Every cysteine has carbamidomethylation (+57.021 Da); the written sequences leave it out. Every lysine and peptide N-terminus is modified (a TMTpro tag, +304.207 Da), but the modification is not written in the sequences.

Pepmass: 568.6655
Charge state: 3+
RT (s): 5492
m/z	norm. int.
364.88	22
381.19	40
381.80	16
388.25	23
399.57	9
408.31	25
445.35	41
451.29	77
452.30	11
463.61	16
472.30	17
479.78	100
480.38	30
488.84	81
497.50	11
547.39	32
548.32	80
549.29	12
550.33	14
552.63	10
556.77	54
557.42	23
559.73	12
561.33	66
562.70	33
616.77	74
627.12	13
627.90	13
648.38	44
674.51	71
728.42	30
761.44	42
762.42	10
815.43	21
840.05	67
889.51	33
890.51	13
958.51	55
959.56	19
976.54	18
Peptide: ETLLQSYNK (confidence 99%)
Modifications: only the fixed ones
Intensity explained: 55%
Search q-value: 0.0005
Protein: Mediator of RNA polymerase II transcription subunit 22 (MED22, Q15528)
Location: 12-20
Order taken from the database: E1-L3, Y7-N8
What each peak is: 364.88 [y3++] | 381.19 [b4++] | 408.31 [y4++] | 445.35 [b5++] | 451.29 [y1] | 452.30 [y1 iso1] | 472.30 [y5++] | 479.78 [b6-H2O++] | 488.84 [b6++] | 547.39 [y2-H2O] | 561.33 [b7-H2O++] | 562.70 [precursor-H2O+++] | 648.38 [b3] | 728.42 [y3] | 761.44 [b4] | 762.42 [b4 iso1] | 815.43 [y4] | 889.51 [b5] | 890.51 [b5 iso1] | 976.54 [b6]

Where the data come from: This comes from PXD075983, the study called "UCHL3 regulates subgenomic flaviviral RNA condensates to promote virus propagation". The sample analysed here came from Homo sapiens. Peptides were produced with trypsin as the protease. Note that the data were acquired on Q Exactive HF with CID fragmentation. Fragments were measured at unit resolution, so match them within 0.5 m/z.